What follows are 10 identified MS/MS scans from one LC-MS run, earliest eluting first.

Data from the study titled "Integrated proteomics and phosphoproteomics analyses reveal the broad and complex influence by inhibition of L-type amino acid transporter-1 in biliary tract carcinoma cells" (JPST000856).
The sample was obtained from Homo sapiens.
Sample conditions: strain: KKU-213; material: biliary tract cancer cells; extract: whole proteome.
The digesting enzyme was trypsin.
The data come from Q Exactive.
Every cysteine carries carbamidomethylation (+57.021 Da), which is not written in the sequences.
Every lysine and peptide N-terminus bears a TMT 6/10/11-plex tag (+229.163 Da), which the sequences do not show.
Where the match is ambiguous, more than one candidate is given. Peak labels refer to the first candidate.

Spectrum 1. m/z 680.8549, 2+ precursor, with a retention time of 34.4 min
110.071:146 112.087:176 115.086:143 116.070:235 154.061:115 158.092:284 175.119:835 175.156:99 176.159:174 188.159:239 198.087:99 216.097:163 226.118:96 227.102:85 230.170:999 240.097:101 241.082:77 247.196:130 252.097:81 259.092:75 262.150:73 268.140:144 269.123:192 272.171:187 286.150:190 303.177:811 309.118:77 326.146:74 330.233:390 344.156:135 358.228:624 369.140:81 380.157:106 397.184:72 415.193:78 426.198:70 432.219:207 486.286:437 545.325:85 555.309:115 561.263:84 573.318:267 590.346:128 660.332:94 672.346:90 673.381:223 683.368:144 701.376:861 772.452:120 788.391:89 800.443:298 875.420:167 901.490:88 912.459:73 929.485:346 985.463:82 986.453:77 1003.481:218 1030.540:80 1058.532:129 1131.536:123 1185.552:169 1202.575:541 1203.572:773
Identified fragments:
175.119  y1
303.177  y2
432.219  y3
561.263  y4
660.332  y5
788.391  y6
875.420  y7
1003.481  y8
358.228  b1
486.286  b2
573.318  b3
701.376  b4
800.443  b5
929.485  b6
1058.532  b7
158.092  y1-NH3
286.150  y2-NH3
415.193  y3-NH3
985.463  y8-H2O
986.453  y8-NH3
555.309  b3-H2O
683.368  b4-H2O
912.459  b6-NH3
330.233  a1
545.325  a3
673.381  a4
772.452  a5
901.490  a6
1030.540  a7
672.346  precursor-NH3²⁺
198.087  internal-QS-H2O
216.097  internal-QS
241.082  internal-EE-H2O
259.092  internal-EE
326.146  internal-QSQ-H2O
344.156  internal-QSQ
112.087  R-NH3 immonium
230.170  tag ion
Match: QQSQVEEQR (99%)

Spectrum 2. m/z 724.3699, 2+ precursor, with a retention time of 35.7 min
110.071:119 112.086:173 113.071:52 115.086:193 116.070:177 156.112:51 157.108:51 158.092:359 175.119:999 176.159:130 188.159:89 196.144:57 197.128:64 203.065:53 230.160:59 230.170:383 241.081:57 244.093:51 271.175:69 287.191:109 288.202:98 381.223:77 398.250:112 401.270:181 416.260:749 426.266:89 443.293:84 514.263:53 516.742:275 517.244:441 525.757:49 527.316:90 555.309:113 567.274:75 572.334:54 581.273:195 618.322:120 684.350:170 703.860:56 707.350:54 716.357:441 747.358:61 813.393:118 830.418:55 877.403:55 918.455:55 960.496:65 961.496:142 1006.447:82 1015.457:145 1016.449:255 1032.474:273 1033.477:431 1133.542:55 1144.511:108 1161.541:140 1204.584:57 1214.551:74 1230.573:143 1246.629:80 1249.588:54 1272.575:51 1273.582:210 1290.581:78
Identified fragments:
175.119  y1
288.202  y2
416.260  y3
618.322  y5
747.358  y6
1161.541  y9
581.273  y9²⁺
287.191  b1
443.293  b2
572.334  b3
830.418  b5
1032.474  b7
516.742  b7²⁺
157.108  y1-H2O
158.092  y1-NH3
271.175  y2-NH3
398.250  y3-H2O
514.263  y4-NH3
1144.511  y9-NH3
426.266  b2-NH3
555.309  b3-NH3
684.350  b4-NH3
813.393  b5-NH3
1015.457  b7-NH3
203.065  internal-SD
244.093  internal-DQ
112.086  R-NH3 immonium
230.170  tag ion
Match: GREEESDQIR (99%)

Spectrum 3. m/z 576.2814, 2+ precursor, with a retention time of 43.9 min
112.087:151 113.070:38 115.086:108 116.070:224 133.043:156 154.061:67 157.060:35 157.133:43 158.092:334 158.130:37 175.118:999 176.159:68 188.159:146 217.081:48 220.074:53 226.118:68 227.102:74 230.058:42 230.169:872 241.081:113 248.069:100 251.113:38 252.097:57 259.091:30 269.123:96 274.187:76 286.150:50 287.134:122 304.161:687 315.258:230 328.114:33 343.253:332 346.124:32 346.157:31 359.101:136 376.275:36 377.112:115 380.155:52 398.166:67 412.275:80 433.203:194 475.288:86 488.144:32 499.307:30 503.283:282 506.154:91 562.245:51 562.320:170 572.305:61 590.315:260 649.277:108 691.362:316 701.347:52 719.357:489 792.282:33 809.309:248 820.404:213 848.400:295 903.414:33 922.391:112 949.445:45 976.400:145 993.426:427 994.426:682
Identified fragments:
175.118  y1
304.161  y2
433.203  y3
562.245  y4
649.277  y5
809.309  y6
343.253  b1
503.283  b2
590.315  b3
719.357  b4
848.400  b5
158.092  y1-NH3
286.150  y2-H2O
287.134  y2-NH3
792.282  y6-NH3
572.305  b3-H2O
701.347  b4-H2O
315.258  a1
475.288  a2
562.320  a3
691.362  a4
820.404  a5
217.081  internal-SE
220.074  internal-CS-CO
230.058  internal-CS-H2O
241.081  internal-EE-H2O
248.069  internal-CS
259.091  internal-EE
328.114  internal-SEE-H2O
346.124  internal-SEE
359.101  internal-CSE-H2O
377.112  internal-CSE
506.154  internal-CSEE
112.087  R-NH3 immonium
133.043  C(cam) immonium
230.169  tag ion
Match: ICSEEER (99%)

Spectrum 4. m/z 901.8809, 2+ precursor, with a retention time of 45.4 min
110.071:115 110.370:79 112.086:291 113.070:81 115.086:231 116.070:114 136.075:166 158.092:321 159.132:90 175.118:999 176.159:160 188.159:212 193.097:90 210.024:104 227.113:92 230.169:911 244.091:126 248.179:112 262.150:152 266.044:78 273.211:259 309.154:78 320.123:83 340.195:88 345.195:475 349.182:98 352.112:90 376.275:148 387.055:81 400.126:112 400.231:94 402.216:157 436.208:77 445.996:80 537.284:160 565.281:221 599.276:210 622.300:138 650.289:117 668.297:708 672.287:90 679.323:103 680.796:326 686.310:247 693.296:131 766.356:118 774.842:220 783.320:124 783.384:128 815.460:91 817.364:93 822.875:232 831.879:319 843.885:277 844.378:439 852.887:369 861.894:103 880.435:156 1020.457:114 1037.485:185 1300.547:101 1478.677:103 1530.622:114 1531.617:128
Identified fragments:
175.118  y1
262.150  y2
349.182  y3
436.208  y4
599.276  y5
345.195  b1
402.216  b2
565.281  b3
622.300  b4
679.323  b5
766.356  b6
1037.485  b8
158.092  y1-NH3
668.297  y6-H3PO4
783.320  y7-H3PO4
680.796  y13-H3PO4²⁺
1020.457  b8-NH3
537.284  a3
852.887  precursor-H3PO4²⁺
112.086  R-NH3 immonium
136.075  Y immonium
230.169  tag ion
Match: DGYGGSRDS[+79.9663]YSSSR (98%)

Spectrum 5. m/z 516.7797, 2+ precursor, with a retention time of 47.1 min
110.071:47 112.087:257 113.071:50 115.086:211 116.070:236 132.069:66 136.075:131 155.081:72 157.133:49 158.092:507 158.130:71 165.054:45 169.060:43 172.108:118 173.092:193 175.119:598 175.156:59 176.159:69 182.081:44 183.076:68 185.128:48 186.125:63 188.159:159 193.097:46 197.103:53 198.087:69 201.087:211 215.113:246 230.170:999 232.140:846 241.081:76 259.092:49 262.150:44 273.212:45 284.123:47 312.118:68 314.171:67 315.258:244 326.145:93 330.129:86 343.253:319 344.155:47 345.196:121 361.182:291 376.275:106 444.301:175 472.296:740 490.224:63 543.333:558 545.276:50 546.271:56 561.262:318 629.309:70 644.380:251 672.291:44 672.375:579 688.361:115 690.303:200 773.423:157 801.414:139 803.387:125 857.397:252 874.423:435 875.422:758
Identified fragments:
175.119  y1
232.140  y2
361.182  y3
490.224  y4
561.262  y5
690.303  y6
343.253  b1
472.296  b2
543.333  b3
672.375  b4
801.414  b5
158.092  y1-NH3
215.113  y2-NH3
344.155  y3-NH3
672.291  y6-H2O
315.258  a1
444.301  a2
644.380  a4
773.423  a5
173.092  internal-EA-CO
183.076  internal-EA-H2O
201.087  internal-EA
241.081  internal-EE-H2O
259.092  internal-EE
312.118  internal-EAE-H2O
330.129  internal-EAE
112.087  R-NH3 immonium
230.170  tag ion
Match: LEAEEGR (99%)

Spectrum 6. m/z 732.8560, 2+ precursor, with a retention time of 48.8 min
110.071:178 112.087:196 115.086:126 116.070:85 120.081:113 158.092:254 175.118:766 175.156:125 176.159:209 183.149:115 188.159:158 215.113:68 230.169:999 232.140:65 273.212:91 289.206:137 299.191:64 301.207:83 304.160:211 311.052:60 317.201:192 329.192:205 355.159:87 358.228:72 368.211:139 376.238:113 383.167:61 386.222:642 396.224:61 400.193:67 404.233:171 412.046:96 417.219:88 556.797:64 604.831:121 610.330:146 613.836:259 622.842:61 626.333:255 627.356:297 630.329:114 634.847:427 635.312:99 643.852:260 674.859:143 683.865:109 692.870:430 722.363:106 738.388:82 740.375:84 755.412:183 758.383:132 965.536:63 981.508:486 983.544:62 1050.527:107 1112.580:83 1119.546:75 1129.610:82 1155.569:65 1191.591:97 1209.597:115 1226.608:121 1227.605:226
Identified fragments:
175.118  y1
232.140  y2
417.219  y4
627.356  y6
755.412  y7
981.508  y9
317.201  b1
158.092  y1-NH3
215.113  y2-NH3
400.193  y4-NH3
610.330  y6-NH3
738.388  y7-NH3
1050.527  y10-H3PO4
386.222  b2-H3PO4
740.375  b5-H3PO4
289.206  a1
683.865  precursor-H3PO4²⁺
355.159  internal-PEQ
396.224  internal-QPIG
112.087  R-NH3 immonium
230.169  tag ion
Match: SS[+79.9663]PEQPIGQGR (99%)

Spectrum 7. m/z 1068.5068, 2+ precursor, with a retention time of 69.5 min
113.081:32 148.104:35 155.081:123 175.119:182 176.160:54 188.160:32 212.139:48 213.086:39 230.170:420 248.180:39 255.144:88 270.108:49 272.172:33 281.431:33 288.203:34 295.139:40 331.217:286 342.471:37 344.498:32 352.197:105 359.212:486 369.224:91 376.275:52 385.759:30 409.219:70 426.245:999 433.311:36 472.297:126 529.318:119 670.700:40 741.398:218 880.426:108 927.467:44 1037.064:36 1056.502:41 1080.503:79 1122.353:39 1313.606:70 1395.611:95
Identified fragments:
175.119  y1
272.172  y2
369.224  y3
426.245  y4
880.426  y10
1080.503  y12
1395.611  y15
359.212  b1
472.297  b2
529.318  b3
741.398  b5
927.467  b7
1056.502  b8
1313.606  b11
255.144  y2-NH3
352.197  y3-NH3
409.219  y4-NH3
331.217  a1
155.081  internal-GP
213.086  internal-PD
270.108  internal-GPD
230.170  tag ion
Match: ELGPDGEEAEGPGAGDGPPR (99%)

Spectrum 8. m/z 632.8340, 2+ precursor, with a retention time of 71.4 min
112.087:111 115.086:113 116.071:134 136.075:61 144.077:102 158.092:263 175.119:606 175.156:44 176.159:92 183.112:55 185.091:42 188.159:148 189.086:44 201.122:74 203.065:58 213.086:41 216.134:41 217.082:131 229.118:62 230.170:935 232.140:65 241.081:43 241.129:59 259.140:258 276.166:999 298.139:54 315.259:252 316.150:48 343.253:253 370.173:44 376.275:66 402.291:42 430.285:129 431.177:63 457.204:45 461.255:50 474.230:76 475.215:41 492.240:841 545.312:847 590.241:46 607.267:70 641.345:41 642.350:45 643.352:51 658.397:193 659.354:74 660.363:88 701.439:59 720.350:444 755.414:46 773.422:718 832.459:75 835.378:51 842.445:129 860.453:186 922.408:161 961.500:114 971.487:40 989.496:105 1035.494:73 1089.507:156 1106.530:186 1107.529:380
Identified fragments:
175.119  y1
276.166  y2
492.240  y4
607.267  y5
720.350  y6
835.378  y7
922.408  y8
343.253  b1
430.285  b2
545.312  b3
658.397  b4
773.422  b5
860.453  b6
989.496  b7
158.092  y1-NH3
259.140  y2-NH3
474.230  y4-H2O
475.215  y4-NH3
590.241  y5-NH3
755.414  b5-H2O
842.445  b6-H2O
971.487  b7-H2O
315.259  a1
402.291  a2
832.459  a6
961.500  a7
189.086  internal-SE-CO
201.122  internal-DL-CO
203.065  internal-SD
217.082  internal-SE
229.118  internal-DL
298.139  internal-SDL-H2O
316.150  internal-SDL
431.177  internal-SDLD
112.087  R-NH3 immonium
230.170  tag ion
Match: LSDLDSETR (99%)

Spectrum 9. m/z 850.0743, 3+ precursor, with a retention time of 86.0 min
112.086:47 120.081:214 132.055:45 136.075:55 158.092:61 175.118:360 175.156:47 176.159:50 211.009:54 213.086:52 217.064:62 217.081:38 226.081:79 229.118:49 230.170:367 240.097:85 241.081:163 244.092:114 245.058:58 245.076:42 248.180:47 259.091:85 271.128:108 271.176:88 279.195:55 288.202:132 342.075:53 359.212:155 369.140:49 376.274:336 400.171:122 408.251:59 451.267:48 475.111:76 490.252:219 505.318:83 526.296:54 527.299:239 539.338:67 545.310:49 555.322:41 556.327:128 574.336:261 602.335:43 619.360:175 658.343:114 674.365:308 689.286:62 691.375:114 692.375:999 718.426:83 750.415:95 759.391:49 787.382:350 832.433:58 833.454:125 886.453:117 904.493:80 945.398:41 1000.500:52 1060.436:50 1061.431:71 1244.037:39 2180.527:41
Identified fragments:
376.274  y1
505.318  y2
619.360  y3
718.426  y4
833.454  y5
904.493  y6
359.212  b1
490.252  b2
658.343  b4
787.382  b5
886.453  b6
1000.500  b7
602.335  y3-NH3
759.391  a5
230.170  tag ion
Match: EMPAEVNEEEEQADVNEK (99%)

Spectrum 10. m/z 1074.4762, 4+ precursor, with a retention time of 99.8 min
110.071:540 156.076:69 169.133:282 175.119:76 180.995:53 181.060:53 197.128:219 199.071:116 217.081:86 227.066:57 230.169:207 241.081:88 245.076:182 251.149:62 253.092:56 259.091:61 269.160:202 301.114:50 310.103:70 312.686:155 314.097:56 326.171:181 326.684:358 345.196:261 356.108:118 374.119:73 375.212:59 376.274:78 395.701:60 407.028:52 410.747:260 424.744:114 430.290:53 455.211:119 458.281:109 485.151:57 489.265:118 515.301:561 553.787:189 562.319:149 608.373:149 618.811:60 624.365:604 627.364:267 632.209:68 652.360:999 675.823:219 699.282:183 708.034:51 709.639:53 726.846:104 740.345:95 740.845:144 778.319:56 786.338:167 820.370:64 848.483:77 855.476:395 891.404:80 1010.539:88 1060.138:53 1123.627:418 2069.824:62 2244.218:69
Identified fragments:
269.160  y2
1123.627  y8
562.319  y8²⁺
345.196  b1
458.281  b2
515.301  b3
652.360  b4
326.684  b4²⁺
375.212  b5²⁺
848.483  b6
424.744  b6²⁺
489.265  b7²⁺
553.787  b8²⁺
675.823  b10²⁺
740.345  b11²⁺
251.149  y2-H2O
430.290  a2
624.365  a4
169.133  internal-PV-CO
197.128  internal-PV
199.071  internal-ES-H2O
217.081  internal-ES
227.066  internal-ED-H2O
241.081  internal-EE-H2O
245.076  internal-ED
253.092  internal-DH
259.091  internal-EE
301.114  internal-GDQ
326.171  internal-PVE
356.108  internal-EED-H2O
374.119  internal-EED
455.211  internal-PVEE
627.364  internal-DPGK
699.282  internal-PVEEED
855.476  internal-PGKDLD
110.071  H immonium
230.169  tag ion
740.845  b11²⁺ 13C
Match: DLGHPVEEEDELESGDQEDEDDESEDPGKDLDHI (90%)